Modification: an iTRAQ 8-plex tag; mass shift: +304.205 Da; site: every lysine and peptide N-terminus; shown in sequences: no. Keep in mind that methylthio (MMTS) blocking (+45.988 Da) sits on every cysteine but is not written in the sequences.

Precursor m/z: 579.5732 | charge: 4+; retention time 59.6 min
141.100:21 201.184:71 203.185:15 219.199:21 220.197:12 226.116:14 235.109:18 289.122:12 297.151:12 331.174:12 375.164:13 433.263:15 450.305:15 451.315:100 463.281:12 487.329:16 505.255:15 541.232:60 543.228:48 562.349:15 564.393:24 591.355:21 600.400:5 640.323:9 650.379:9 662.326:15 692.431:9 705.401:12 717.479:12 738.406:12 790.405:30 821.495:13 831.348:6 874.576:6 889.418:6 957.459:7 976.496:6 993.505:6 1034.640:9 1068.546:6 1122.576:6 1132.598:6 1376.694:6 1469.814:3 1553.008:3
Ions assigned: 451.315 y1, 564.393 y2, 1034.640 y6, 433.263 b1, 662.326 b3, 790.405 b4, 976.496 b6, 705.401 y10-NH3²⁺, 1376.694 b10-H2O
Candidate: QNDQVSFASLVEELK
Certainty: probable
Monoisotopic mass: 2314.2630 Da | Precursor error: +0.3 ppm | Share of listed intensity explained: 28% | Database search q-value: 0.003 | Residues the ladder does not order: N2-D3, V5-S6, F7-S9, L10-E13

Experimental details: Organism: Homo sapiens. Sample conditions: strain: Calu-3; material: cells. Digestion was done with trypsin. Mass spectrometer used: TripleTOF 5600.